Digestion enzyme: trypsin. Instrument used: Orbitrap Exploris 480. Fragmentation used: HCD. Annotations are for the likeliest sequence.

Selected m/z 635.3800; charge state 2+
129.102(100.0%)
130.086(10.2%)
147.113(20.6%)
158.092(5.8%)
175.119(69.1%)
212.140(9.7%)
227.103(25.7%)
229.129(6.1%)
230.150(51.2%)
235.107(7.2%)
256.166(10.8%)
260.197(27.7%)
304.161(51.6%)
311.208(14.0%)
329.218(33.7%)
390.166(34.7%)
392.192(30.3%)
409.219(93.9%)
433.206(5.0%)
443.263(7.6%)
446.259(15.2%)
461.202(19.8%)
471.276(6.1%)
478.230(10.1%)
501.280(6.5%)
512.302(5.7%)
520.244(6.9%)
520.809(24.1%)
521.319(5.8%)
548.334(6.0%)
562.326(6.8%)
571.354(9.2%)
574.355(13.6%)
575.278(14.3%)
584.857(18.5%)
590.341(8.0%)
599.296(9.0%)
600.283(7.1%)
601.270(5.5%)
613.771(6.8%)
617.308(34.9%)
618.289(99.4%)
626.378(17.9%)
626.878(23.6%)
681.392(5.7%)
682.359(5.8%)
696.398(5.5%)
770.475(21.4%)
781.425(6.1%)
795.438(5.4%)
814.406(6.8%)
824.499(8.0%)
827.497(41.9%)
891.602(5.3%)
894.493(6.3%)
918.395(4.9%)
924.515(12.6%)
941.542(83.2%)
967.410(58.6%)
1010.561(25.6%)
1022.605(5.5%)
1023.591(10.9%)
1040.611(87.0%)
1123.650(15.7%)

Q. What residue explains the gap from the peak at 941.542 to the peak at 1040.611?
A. With a residue mass of 99.068, valine (V) matches the gap of 99.069.

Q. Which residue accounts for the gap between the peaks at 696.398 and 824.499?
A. A residue mass of 128.095, that of lysine (K), matches the observed gap of 128.101.

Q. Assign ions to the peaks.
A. 147.113 (y1 +K), 260.197 (y2 +L), 446.259 (y4 +GE), 574.355 (y5 +K), 770.475 (y7 +PV), 827.497 (y8 +G), 941.542 (y9 +N), 471.276 (y9++), 1040.611 (y10 +V), 520.809 (y10++), 584.857 (y11++ +K), 230.150 (b2 +TK), 329.218 (b3 +V), 443.263 (b4 +N), 696.398 (b7 +GPV), 824.499 (b8 +K), 1010.561 (b10 +GE), 1123.650 (b11 +L), 562.326 (b11++), 129.102 (y1-H2O), 130.086 (y1-NH3), 924.515 (y9-NH3), 1022.605 (y10-H2O), 1023.591 (y10-NH3), 212.140 (b2-H2O), 311.208 (b3-H2O), 626.378 (precursor-H2O++), 626.878 (precursor-H2O++ 13C)

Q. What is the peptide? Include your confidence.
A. TKVNGPVKGELK (99%)

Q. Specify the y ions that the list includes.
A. y1, y2, y4, y5, y7, y8, y9, y10 and y11.

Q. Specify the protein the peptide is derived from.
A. Beta-galactosidase (Amuc_1686, B2UM60), residues 415 to 426.